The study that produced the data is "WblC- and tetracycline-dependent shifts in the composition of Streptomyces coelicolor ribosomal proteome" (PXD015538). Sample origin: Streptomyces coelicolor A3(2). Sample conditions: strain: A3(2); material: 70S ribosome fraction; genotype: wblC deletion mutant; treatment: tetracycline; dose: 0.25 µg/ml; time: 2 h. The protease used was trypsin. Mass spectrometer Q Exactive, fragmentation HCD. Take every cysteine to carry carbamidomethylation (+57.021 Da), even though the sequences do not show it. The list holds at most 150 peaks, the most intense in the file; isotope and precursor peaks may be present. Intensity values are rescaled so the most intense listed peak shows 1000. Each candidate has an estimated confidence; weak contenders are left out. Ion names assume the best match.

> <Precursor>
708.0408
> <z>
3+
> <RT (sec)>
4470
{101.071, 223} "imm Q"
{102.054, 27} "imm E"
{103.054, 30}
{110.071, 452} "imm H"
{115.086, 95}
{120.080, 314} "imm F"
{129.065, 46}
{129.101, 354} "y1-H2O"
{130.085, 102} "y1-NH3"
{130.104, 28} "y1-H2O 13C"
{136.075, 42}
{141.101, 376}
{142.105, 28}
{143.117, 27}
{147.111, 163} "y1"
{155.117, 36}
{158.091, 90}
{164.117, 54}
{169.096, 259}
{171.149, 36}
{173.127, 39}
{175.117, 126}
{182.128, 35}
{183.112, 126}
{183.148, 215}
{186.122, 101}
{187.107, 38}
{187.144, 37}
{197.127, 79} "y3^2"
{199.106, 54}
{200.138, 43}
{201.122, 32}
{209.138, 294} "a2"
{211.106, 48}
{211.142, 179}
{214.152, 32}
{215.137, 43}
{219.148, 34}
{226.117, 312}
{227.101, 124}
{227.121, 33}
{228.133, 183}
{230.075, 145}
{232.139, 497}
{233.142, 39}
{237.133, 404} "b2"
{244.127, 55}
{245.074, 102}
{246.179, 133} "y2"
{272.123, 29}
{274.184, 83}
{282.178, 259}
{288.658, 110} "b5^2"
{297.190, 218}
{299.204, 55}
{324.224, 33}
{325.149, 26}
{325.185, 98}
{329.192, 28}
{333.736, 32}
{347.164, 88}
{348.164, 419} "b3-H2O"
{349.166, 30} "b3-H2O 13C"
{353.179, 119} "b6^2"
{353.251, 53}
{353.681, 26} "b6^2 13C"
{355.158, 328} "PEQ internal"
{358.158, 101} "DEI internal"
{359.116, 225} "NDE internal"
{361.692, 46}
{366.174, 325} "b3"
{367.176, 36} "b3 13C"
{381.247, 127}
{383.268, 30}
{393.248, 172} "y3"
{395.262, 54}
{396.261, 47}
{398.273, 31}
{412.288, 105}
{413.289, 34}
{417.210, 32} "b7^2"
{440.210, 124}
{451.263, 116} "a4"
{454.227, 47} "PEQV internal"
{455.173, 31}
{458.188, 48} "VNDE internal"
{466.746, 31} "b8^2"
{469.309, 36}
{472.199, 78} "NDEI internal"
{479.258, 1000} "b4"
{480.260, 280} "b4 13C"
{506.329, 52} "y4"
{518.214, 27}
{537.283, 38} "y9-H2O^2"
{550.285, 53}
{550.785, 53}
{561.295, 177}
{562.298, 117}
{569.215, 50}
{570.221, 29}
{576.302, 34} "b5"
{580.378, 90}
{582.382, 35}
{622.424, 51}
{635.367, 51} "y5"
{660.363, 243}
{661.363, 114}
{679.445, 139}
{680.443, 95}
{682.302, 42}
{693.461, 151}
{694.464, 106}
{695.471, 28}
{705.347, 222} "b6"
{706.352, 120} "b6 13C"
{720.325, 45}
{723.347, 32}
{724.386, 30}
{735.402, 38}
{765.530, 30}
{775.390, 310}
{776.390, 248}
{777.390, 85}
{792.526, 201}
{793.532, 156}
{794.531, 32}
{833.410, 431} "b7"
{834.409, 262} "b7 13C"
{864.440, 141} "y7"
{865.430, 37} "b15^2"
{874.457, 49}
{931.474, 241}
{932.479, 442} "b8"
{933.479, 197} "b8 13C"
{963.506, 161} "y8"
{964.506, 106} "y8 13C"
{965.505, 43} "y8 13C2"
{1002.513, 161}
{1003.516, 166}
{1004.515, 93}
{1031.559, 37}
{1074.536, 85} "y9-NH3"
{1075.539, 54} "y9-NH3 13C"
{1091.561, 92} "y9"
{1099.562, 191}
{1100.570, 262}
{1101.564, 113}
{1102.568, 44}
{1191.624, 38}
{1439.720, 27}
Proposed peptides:
1. HVEIPEQVVQVNDEIFVK (confidence 0.99)
Elemental formula: C96H152N24O30 | Monoisotopic mass: 2121.1106 Da | Explained intensity: 47% | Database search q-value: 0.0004 | Protein match: Small ribosomal subunit protein bS1 (rpsA, Q9S2K5) | Position in protein: 333-350 | Taxon: Streptomyces coelicolor